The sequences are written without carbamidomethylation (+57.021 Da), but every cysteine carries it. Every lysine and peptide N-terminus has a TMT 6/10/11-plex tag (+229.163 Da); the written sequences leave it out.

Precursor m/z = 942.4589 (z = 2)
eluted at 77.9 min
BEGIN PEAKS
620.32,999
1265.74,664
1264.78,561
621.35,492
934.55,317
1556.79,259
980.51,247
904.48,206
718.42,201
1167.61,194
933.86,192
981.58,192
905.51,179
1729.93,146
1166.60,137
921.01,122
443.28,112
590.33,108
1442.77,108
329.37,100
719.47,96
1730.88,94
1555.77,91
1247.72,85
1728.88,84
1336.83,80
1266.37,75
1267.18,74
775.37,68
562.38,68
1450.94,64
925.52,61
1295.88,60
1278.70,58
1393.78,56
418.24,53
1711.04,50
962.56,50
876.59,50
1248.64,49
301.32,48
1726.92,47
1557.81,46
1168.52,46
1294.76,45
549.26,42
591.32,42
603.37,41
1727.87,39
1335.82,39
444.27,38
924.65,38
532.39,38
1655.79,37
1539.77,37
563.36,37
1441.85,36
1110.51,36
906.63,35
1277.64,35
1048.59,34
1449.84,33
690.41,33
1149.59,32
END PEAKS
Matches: {"VNFQGEGSTDAGGPYR": "secure"}
Molecular formula: C78[13C]4H123N22[15N]O28; Theoretical neutral mass: 1882.9012 Da; Bond coverage: 11 of 15; Protein match: HECT E3 ubiquitin ligase (PAPYR_11101, A0ABQ8U8Q8); Protein's organism: Paratrimastix pyriformis; Observed mass: 1882.903 Da
Annotation: y5 549.26, y6 620.32, y10 980.51, y12 1166.60, y15 1555.77, b1 329.37, b2 443.28, b3 590.33, b4 718.42, b5 775.37, b6 904.48, b8 1048.59, b9 1149.59, b10 1264.78, b11 1335.82, b13 1449.84, y3-NH3 418.24, y5-NH3 532.39, y6-NH3 603.37, y10-H2O 962.56, y13-NH3 1277.64, b10-NH3 1247.72, a1 301.32, a3 562.38, a4 690.41, a6 876.59, b2+i 444.27, b3+i 591.32, y6+i 621.35, b4+i 719.47, y10+i 981.58, b10-NH3+i 1248.64

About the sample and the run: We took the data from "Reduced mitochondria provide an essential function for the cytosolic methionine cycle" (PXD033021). Species: Paratrimastix pyriformis. Digestion of the proteins employed trypsin. Spectra from Orbitrap Fusion, fragmentation method CID. The fragment scans are low resolution (about ±0.5 m/z).